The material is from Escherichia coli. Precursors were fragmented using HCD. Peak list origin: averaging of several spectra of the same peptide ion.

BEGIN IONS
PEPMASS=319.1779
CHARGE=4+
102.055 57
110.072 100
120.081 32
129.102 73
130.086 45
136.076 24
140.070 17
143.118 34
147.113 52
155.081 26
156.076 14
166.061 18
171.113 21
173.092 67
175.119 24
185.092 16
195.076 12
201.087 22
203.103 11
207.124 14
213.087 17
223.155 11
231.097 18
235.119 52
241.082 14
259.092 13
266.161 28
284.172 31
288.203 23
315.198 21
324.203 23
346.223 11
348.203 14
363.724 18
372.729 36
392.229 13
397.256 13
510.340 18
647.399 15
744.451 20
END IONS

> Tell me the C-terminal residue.
Lysine, K.

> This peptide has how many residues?
A total of 11 residues.

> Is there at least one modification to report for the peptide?
No modification to report.

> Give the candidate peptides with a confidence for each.
VAEETPHLIHK - near certain, 99%

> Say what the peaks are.
147.113	y1
284.172	y2
397.256	y3
510.340	y4
647.399	y5
324.203	y5^2
744.451	y6
372.729	y6^2
171.113	b2
129.102	y1-18
130.086	y1-17
266.161	y2-18
143.118	a2
348.203	internal PHL
102.055	Imm-E
110.072	Imm-H

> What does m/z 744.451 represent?
m/z 744.451 is assigned as y6, that is, the last 6 residues (PHLIHK), charge 1+.